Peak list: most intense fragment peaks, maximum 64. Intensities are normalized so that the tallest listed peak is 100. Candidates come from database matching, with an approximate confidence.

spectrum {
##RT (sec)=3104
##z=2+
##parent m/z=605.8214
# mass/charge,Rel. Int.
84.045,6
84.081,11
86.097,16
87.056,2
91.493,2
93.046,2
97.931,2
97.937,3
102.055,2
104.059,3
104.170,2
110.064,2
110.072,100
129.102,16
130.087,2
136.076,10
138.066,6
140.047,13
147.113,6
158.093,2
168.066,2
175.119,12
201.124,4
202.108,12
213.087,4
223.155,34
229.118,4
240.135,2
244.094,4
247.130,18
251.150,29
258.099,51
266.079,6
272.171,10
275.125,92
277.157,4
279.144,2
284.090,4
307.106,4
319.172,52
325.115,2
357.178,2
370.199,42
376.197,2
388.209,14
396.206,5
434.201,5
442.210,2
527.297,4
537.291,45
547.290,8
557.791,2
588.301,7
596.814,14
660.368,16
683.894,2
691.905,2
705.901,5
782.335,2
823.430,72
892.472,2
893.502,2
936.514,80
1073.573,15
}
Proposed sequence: HHIYLLDSGR, probability 0.99
From protein: Aspartate aminotransferase (NEMVEDRAFT_v1g246662, A7SPW2)
Species: Nematostella vectensis
Precursor neutral mass: 1209.628 Da
Identified fragments: 86.097 (L/I immonium); 110.072 (H immonium); 136.076 (Y immonium); 158.093 (y1-NH3); 175.119 (y1); 201.124 (LD-CO internal); 223.155 (HI-CO internal); 229.118 (LD internal); 247.130 (a2); 251.150 (HI internal); 275.125 (b2); 277.157 (IY internal); 319.172 (y3); 370.199 (b3-H2O); 388.209 (b3); 434.201 (y4); 527.297 (HIYL internal); 537.291 (y9^2); 596.814 (precursor-H2O^2); 660.368 (y6); 823.430 (y7); 892.472 (b7); 936.514 (y8); 1073.573 (y9)

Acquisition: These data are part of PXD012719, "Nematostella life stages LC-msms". The sample comes from Nematostella vectensis. Eggs dejellied with cysteine; lysis in 8 M urea/ammonium bicarbonate, DTT/iodoacetamide, trypsin digestion, C18 StageTip desalting; nanoUHPLC 180-min gradient on 50 cm PepMap C18, Q Exactive Plus, data-dependent top-15 HCD. Protease used: trypsin. Fragmented using HCD.